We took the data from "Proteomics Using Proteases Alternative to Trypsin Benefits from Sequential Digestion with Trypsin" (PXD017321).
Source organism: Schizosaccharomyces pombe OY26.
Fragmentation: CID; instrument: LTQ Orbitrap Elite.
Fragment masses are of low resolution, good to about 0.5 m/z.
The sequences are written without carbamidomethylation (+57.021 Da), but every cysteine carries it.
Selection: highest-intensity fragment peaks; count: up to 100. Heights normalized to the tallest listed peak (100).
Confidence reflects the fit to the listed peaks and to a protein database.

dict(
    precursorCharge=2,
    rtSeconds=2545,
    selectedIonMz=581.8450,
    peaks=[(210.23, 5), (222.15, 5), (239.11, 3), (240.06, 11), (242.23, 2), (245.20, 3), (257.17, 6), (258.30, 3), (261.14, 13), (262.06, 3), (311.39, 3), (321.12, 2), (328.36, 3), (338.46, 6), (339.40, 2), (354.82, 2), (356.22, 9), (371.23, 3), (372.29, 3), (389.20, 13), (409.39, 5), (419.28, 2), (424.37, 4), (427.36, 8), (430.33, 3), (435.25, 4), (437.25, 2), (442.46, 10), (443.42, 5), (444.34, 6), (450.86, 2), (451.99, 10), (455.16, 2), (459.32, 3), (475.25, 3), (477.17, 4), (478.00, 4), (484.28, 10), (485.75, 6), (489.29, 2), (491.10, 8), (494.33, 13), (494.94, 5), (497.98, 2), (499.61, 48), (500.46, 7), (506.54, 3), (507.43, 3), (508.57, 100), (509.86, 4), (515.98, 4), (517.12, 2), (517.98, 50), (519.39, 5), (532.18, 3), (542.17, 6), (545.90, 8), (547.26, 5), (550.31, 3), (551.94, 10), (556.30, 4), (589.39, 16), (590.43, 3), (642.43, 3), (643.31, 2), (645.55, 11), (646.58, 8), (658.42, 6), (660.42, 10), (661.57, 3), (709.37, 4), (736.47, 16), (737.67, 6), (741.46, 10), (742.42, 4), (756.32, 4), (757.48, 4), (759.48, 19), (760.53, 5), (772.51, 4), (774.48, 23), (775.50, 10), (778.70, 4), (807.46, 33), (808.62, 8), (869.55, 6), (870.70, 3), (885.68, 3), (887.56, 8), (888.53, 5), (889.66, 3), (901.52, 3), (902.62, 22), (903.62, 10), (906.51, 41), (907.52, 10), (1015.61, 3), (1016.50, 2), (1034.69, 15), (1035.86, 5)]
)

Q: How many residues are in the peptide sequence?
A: Peptide length = 10 residues.

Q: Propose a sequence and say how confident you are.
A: KKVAFAEKLE
Chance of being right: 0.99

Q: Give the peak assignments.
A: b2 257.17; y2 261.14; a3 328.36; b3 356.22; y3-H2O 371.23; y3-NH3 372.29; y3 389.20; b4-H2O 409.39; b4 427.36; b8 2+ 451.99; b9 2+ 508.57; y9 2+ 517.98; y5 589.39; y5 iso1 590.43; b6 645.55; y6 736.47; b7-NH3 757.48; b7 774.48; b7 iso1 775.50; y7 807.46; y7 iso1 808.62; b8 902.62; b8 iso1 903.62; y8 906.51; y8 iso1 907.52; b9 1015.61; b9 iso1 1016.50; y9 1034.69; y9 iso1 1035.86

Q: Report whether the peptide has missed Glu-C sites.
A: 1 missed, following E7.

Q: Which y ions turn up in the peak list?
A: y2, y3, y5, y6, y7, y8 and y9.

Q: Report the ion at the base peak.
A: Peak at m/z 508.57, assigned b9 2+: the first 9 residues (KKVAFAEKL), charge 2+.